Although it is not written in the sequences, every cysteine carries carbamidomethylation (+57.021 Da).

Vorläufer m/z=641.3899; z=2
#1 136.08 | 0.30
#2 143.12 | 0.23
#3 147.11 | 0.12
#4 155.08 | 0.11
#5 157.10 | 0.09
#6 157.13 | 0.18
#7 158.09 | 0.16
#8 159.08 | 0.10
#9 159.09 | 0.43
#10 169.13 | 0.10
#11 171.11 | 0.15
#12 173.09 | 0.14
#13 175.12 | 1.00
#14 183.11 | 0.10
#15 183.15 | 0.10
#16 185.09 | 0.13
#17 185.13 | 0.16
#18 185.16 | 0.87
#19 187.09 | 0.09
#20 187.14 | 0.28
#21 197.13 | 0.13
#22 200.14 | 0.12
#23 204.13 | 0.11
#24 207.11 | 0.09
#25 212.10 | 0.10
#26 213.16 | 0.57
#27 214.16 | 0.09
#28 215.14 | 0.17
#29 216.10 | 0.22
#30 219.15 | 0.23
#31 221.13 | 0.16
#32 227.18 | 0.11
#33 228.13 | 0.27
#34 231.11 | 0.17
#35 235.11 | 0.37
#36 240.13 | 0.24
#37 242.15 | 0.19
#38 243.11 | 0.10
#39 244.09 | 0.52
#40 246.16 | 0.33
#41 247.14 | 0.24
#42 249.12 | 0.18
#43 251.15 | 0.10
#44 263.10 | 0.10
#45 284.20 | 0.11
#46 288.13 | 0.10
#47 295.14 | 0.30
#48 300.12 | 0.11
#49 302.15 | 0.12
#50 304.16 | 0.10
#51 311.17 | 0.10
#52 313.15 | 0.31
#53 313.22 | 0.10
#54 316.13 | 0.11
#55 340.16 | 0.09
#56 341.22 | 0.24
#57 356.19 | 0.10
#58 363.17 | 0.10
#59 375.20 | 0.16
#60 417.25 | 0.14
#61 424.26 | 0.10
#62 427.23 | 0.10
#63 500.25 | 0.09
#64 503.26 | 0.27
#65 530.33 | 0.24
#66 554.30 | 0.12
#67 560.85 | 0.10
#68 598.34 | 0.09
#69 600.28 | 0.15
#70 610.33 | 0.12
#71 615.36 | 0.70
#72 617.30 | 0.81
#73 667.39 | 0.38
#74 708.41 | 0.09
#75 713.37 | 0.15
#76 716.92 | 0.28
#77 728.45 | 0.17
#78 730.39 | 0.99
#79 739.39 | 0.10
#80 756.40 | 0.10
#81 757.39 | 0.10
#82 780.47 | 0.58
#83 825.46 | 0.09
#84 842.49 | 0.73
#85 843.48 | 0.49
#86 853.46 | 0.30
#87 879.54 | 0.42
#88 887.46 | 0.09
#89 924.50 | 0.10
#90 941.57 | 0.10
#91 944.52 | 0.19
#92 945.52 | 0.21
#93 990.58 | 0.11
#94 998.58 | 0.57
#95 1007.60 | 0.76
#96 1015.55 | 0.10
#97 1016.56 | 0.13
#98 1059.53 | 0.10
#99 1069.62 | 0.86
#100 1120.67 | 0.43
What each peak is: 175.12 y1 +R; 615.36 y5; 728.45 y6 +L; 842.49 y7 +N; 941.57 y8 +V; 998.58 y9 +G; 1069.62 y10 +A; 213.16 b2 +VL; 284.20 b3 +A; 341.22 b4 +G; 158.09 y1-NH3; 598.34 y5-NH3; 825.46 y7-NH3; 990.58 b10-H2O; 185.16 a2; 313.22 a4; 228.13 internal-AGV; 242.15 internal-LAG; 424.26 internal-VNLP
Best hit: VLAGVNLPMLVR
Certainty: 99%
Mass error: +1.1 ppm; Explained intensity: 30%; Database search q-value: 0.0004; Species: Cupriavidus metallidurans; Neutral mass: 1280.765 Da; Order taken from the database: V1-L2, P8-V11
Likely co-fragmented peptide: AGDFTPSQIQVLHLLER, charge 3, m/z 642.02; its peaks: 244.09 b3; 304.16 y2; 417.25 y3; 530.33 y4; 667.39 y5; 780.47 y6; 879.54 y7; 1007.60 y8

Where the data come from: Sample species: Cupriavidus metallidurans CH34. Conditions of this sample: medium: Tris-buffered mineral salt medium with sodium gluconate. For digestion, trypsin was used. The instrument in this experiment was Orbitrap Exploris 480; ions were fragmented by HCD.